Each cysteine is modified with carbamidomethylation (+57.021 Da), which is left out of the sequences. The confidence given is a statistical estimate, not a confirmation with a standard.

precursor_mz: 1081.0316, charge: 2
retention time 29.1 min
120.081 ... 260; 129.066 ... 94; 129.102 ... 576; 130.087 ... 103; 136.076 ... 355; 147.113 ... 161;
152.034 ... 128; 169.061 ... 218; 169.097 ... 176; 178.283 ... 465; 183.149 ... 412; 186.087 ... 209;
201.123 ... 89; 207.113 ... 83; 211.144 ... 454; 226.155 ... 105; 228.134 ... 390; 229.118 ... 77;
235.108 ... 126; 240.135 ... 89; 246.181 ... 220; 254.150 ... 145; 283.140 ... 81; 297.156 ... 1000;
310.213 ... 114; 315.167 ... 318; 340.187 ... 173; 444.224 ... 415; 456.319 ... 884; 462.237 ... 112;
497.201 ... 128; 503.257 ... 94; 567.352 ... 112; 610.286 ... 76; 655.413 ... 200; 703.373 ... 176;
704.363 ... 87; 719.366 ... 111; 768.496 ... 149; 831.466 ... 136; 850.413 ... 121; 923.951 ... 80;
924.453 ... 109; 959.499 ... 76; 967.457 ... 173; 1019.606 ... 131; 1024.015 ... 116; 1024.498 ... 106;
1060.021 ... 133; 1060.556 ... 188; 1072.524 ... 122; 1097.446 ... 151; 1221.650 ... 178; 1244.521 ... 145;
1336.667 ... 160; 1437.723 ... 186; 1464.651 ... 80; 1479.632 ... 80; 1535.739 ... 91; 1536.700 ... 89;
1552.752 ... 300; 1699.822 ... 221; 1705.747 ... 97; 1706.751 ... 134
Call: (carb)-AISFFDTDSDNHLAQPLVK
Assignment confidence: good, 90%
Modifications: carbamylation on the N-terminus
Formula: C96H145N25O32
Explained intensity: 69%
Backbone bonds with an ion: 14 of 18
Protein match: ATP-dependent RNA helicase DDX4 (Ddx4, Q61496)
Residues: 613-631
Organism: Mus musculus
Assigned peaks: 297.156 [b3-H2O], 456.319 [y4], 129.102 [y1-H2O], 211.144 [int. PL], 444.224 [b4-H2O], 183.149 [int. PL-CO], 228.134 [b2], 315.167 [b3], 1552.752 [y14], 120.081 [imm(F)], 1699.822 [y15], 246.181 [y2], 655.413 [y6], 1437.723 [y13], 1221.650 [y11], 967.457 [y17(2+)], 147.113 [y1], 1336.667 [y12], 768.496 [y7], 1706.751 [b15+i], 1019.606 [y9], 497.201 [int. SFFD], 235.108 [int. SF], 1072.524 [prec-NH3(2+)], 850.413 [y15(2+)], 1024.015 [y18(2+)], 310.213 [int. PLV], 567.352 [y5-NH3], 462.237 [b4], 719.366 [y13(2+)], 924.453 [y16(2+)+i], 130.087 [y1-NH3], 1705.747 [b15], 1535.739 [y14-NH3], 201.123 [int. IS], 207.113 [int. SF-CO], 923.951 [y16(2+)]

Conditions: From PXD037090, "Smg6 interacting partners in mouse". The sample analysed here came from Mus musculus. Experimental condition: material: chromatoid body from testis; genotype: control (Smg6 floxed, Ngn3-Cre negative); extract: DDX4 immunoprecipitation (chromatoid body isolation). Proteins were proteolysed with trypsin. Fragmentation was carried out by HCD, with LTQ Orbitrap Elite as the instrument.